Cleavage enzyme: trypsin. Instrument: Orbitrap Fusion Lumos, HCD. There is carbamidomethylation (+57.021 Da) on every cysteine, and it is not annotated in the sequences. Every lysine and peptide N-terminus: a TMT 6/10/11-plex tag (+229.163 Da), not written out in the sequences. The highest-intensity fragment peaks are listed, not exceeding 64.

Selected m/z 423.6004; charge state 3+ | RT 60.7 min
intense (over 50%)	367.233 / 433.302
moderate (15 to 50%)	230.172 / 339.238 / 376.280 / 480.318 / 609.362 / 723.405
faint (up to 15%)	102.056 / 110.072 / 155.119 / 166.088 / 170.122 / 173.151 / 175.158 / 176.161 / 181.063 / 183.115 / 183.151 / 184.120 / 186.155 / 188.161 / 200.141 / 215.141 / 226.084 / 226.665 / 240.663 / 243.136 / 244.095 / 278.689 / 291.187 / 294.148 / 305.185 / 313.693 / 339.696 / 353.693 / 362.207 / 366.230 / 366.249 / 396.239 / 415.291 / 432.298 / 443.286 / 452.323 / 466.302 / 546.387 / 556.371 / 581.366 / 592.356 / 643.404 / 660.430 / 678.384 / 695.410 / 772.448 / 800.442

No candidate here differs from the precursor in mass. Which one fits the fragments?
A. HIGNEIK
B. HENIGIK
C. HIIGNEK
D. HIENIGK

Answer: D (HIENIGK).

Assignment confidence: confident, 99%
Fragment ions: {"376.280": "y1", "433.302": "y2", "546.387": "y3", "660.430": "y4", "367.233": "b1", "184.120": "b1++", "480.318": "b2", "240.663": "b2++", "609.362": "b3", "305.185": "b3++", "723.405": "b4", "362.207": "b4++", "415.291": "y2-H2O", "643.404": "y4-NH3", "772.448": "y5-NH3", "353.693": "b4-NH3++", "339.238": "a1", "452.323": "a2", "581.366": "a3", "695.410": "a4", "215.141": "int(IE-CO)", "226.084": "int(EN-H2O)", "243.136": "int(IE)", "244.095": "int(EN)", "102.056": "immonium E", "110.072": "immonium H", "230.172": "tag ion"}